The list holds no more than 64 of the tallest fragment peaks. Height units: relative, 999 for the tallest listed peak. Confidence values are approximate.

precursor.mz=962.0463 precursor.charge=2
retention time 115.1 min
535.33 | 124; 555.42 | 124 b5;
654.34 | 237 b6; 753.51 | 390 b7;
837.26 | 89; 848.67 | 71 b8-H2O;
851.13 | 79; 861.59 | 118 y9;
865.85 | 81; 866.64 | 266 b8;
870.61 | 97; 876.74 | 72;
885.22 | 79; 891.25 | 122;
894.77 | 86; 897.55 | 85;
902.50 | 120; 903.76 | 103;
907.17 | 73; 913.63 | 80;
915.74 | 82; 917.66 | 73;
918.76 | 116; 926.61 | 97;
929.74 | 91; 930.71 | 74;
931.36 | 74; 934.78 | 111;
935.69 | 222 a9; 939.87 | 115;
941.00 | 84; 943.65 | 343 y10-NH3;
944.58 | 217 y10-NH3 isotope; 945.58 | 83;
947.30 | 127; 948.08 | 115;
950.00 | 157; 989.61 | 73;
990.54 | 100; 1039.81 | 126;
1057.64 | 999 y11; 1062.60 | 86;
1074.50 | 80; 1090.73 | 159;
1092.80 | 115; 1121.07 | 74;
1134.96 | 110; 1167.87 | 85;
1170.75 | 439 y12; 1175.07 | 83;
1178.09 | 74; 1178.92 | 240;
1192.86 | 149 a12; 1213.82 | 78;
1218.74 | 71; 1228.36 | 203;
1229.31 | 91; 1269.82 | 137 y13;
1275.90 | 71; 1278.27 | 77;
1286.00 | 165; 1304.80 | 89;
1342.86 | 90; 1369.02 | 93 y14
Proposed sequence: (cam)-AIVDVVVIPVGTEGPSVSK (35%)
Observed mass: 1922.078 Da

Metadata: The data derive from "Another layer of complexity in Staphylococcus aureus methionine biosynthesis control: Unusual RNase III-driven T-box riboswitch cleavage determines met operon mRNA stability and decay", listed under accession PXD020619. The sample analysed here came from Staphylococcus aureus subsp. aureus str. Newman. Conditions of this sample: strain: Newman; material: cells; medium: chemically defined medium without methionine; treatment: methionine addition after methionine deprivation; dose: 10 mM methionine; time: 60 min after methionine addition; method: Orbitrap Elite, label-free. Peptides were generated by digestion with trypsin. Fragmentation | CID. MS2 resolution: low (0.5 m/z tolerance).